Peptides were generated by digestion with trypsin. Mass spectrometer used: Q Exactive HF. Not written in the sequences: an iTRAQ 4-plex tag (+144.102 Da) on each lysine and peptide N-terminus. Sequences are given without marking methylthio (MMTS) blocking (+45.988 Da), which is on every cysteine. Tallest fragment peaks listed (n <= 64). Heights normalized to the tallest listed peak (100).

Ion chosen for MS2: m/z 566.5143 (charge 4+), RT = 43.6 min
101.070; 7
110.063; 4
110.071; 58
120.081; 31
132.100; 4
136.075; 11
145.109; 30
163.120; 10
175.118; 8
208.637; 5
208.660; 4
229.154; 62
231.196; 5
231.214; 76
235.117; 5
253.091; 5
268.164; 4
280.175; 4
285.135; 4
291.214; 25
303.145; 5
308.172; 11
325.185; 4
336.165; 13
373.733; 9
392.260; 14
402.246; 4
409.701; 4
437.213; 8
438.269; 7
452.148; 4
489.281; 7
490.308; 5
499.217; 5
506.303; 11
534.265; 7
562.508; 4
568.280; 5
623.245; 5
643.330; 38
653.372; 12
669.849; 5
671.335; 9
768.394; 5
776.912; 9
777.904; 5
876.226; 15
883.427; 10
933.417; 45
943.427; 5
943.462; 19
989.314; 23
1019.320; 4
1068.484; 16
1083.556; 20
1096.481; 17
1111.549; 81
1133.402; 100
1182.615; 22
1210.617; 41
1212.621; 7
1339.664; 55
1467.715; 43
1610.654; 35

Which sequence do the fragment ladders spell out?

Since the precursor at m/z 566.5143 has charge 4+, its neutral mass is 2262.028 Da.

y series (read from the C-terminus; start 19.018, water plus a proton):
y1 291.214: +272.196 = K(+144.10)
y2 392.260: +101.046 = T
y3 506.303: +114.043 = N
y4 653.372: +147.069 = F
y5 768.394: +115.022 = D
y6 883.427: +115.033 = D
Delta mass, final y ion to intact peptide (MH+): 1379.61 = an open gap

Take a proton (1.007) as the start and read the b series from the N-terminus:
b1 308.172: +307.165 = Y with the terminal +144.10
b2 437.213: +129.041 = E
b3 534.265: +97.052 = P
b(n) 933.417: +399.152 = an open gap
b(n) 1096.481: +163.064 = Y
b(n) 1610.654: +514.173 = an open gap

From b 1096.481, y 883.427 and the neutral mass: 284.13 = a gap that could be F + H

Result: YEP<399.152>Y<284.13>DDFNTK, incomplete where a mass is shown.

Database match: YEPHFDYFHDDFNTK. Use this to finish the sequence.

399.152 = HFD (calculated 399.154)
284.13 = FH (calculated 284.127)
Peptide mass: 2262.026 Da (calculated).

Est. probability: 99%
Labelled peaks: y1 (291.214), y2 (392.260), y3 (506.303), y4 (653.372), y5 (768.394), y6 (883.427), b1 (308.172), b2 (437.213), b3 (534.265), b4++ (336.165), b5++ (409.701), b6 (933.417), b7 (1096.481), b10+++ (499.217), b11 (1610.654), y3-NH3 (489.281), a1 (280.175), a7 (1068.484), imm. H (110.071), imm. F (120.081), imm. Y (136.075), tag ion (145.109)